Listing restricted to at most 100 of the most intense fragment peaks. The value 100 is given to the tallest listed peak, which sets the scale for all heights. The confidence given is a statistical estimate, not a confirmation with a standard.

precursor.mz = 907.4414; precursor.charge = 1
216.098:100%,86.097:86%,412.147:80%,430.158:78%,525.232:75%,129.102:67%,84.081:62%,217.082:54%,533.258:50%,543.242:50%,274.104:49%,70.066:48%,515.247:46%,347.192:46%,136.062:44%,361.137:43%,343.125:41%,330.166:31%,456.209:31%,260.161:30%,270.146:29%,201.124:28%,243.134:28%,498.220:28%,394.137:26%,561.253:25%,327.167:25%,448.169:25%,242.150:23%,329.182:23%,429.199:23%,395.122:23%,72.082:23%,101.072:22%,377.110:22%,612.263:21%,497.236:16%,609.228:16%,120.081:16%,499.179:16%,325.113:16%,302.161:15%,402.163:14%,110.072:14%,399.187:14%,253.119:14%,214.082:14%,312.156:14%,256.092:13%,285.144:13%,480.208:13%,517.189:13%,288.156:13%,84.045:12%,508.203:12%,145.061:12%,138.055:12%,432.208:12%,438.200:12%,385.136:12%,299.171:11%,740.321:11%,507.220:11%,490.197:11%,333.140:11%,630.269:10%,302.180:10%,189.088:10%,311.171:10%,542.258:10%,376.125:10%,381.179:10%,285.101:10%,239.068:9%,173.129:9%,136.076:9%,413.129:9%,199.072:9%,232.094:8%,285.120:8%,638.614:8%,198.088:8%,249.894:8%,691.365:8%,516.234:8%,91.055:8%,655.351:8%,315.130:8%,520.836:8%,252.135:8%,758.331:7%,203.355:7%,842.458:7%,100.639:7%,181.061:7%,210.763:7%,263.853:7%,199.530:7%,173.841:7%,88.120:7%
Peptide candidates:
- SEGSSISQL 99%
PTMs: none | Chemical formula: C36H62N10O17 | Monoisotopic mass: 906.4294 Da | Error: +5.2 ppm | Bond coverage: 6 of 8 | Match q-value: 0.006 | Source protein: Ribosomal RNA processing protein 1 homolog B (RRP1B, Q14684) | Neutral mass: 906.434 Da | Order not fixed by the main ion series: S1-E2, Q8-L9
Peaks accounted for: 84.045 (immonium E-H2O) | 86.097 (immonium L/I) | 101.072 (immonium Q) | 189.088 (a2+) | 214.082 (GSS-H2O internal) | 217.082 (b2+) | 232.094 (GSS internal) | 242.150 (y2-H2O+) | 260.161 (y2+) | 270.146 (SSI-H2O internal) | 274.104 (b3+) | 288.156 (SSI internal) | 329.182 (y3-H2O+) | 333.140 (a4+) | 343.125 (b4-H2O+) | 347.192 (y3+) | 361.137 (b4+) | 430.158 (b5-H2O+) | 448.169 (b5+) | 533.258 (a6+) | 543.242 (b6-H2O+) | 561.253 (b6+) | 630.269 (b7-H2O+) | 691.365 (y7+) | 758.331 (b8-H2O+)

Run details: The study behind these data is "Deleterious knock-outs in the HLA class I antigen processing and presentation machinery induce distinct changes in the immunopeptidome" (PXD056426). Organism of origin: Homo sapiens. HLA-I complexes immunoprecipitated with cross-linked W6/32 antibody from 10^8 cells, C18 desalting, iRT spike-in; Easy-nLC 1200 with 450 mm C18 column, 120 min gradient, Q Exactive HF-X, DDA Top20 and DIA. Sample conditions: strain: HAP1; material: cultured cells; extract: HLA class I immunopeptides (W6/32 immunoprecipitation). There was no protease digestion in this experiment. Peptides were fragmented with HCD.